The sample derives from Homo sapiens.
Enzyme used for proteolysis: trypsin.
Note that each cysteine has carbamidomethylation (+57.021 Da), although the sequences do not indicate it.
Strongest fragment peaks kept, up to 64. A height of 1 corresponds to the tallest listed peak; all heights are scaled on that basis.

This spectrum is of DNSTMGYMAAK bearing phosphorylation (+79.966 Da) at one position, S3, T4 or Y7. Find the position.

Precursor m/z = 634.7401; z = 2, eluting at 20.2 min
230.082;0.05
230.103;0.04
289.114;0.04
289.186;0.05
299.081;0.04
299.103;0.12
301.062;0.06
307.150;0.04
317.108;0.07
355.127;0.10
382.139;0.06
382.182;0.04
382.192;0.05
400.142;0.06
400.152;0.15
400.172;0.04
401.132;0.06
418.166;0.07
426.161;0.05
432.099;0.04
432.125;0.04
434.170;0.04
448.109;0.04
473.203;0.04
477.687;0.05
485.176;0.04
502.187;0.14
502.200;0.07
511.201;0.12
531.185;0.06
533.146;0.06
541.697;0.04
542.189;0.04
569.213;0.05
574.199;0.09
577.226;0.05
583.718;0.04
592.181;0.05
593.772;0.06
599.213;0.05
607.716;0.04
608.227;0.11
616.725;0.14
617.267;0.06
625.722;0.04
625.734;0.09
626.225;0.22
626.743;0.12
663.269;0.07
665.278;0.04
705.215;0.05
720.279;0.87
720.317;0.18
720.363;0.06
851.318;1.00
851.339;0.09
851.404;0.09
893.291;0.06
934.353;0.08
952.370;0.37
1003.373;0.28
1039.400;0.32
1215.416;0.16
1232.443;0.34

The site that agrees with y5 at 663.269, y6 at 720.279 and y7 at 851.318 is Y7 and not T4. Evidence: y6 at 720.279, y7 at 851.318 and y8 at 952.370. Fits Y7. Does not fit S3. Modification site Y7, peptide DNSTMGY(ph)MAAK.

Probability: 99%
Annotation:
230.082 b2
289.114 a3
289.186 y3
299.103 b3-H2O
317.108 b3
400.142 b4-H2O
401.132 b4-NH3
426.161 y7^2+
432.099 internal MGY(ph)
434.170 internal NSTM
511.201 y9-H2O^2+
531.185 b5-H2O
533.146 internal TMGY(ph)
577.226 y10^2+
625.734 p-H2O^2+
626.225 p-NH3^2+
663.269 y5
720.279 y6
851.318 y7
934.353 y8-H2O
952.370 y8
1039.400 y9